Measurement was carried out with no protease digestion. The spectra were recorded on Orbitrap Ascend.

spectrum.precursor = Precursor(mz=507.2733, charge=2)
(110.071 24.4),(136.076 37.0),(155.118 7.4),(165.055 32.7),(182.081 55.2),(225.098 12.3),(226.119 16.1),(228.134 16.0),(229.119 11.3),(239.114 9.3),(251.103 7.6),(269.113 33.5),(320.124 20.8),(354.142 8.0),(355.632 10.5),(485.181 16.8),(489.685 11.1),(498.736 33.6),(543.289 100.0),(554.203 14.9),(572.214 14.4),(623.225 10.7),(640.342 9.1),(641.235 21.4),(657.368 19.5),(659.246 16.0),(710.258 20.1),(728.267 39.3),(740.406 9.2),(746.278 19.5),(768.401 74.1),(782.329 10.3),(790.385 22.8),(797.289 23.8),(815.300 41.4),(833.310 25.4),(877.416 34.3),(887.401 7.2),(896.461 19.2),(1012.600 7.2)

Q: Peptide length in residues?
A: 9 residues.

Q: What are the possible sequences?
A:
- VRATDPQQV (secure, 99%)

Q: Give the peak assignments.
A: y2-H2O 228.134, y2-NH3 229.119, b5 543.289, b6 640.342, a7 740.406, b7 768.401, b8 896.461
Apparently also in the isolation window: HTDMSSSSY/2 at m/z 507.70, with y1 182.081, b2 239.114, y2 269.113, b3 354.142, b4 485.181, b5 572.214, b6 659.246, b7 746.278, b8 833.310